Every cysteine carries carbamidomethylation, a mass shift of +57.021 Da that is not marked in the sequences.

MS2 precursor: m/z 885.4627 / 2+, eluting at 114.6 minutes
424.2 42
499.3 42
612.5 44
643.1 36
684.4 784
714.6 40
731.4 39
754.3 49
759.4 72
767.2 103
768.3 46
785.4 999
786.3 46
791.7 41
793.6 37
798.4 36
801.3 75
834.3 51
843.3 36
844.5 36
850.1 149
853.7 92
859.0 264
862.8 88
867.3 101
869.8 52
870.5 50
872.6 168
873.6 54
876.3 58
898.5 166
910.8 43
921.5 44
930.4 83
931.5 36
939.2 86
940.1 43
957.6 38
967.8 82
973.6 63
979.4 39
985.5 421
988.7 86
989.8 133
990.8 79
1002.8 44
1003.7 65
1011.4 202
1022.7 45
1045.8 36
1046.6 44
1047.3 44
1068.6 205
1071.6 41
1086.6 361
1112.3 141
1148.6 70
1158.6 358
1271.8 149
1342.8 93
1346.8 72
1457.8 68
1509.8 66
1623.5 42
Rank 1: ALGADAIM[Oxidation]LITPYYNK (99%)
Modified residues: oxidation on M8; Elemental formula: C81H128N18O24S; Calculated monoisotopic mass: 1768.9070 Da; Mass error: +2.2 ppm; Bonds covered: 12 of 15; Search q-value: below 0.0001; Stretches of unproven order: G3-A4, P12-Y13, N15-K16
Annotated peaks: 424.2 = y3, 499.3 = b6, 612.5 = b7, 684.4 = y5, 731.4 = a8, 759.4 = b8, 785.4 = y6, 786.3 = y6 M+1, 793.6 = y14^2+, 844.5 = a9, 850.1 = y15^2+, 872.6 = b9, 873.6 = b9 M+1, 898.5 = y7, 957.6 = a10, 985.5 = b10, 1011.4 = y8, 1068.6 = b11-H2O, 1086.6 = b11, 1158.6 = y9, 1271.8 = y10, 1342.8 = y11, 1346.8 = b13, 1457.8 = y12, 1509.8 = b14

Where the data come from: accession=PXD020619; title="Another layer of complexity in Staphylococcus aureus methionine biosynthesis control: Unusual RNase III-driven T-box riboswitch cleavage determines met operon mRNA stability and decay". Species of origin: Staphylococcus aureus subsp. aureus str. Newman. The sample: strain: Newman; material: cells; medium: chemically defined medium without methionine; treatment: methionine addition after methionine deprivation; dose: 10 mM methionine; time: 60 min after methionine addition; method: Orbitrap Elite, label-free. Cleaved with trypsin. MS2 fragmentation method: CID. Expect fragment mass errors of up to 0.5 m/z.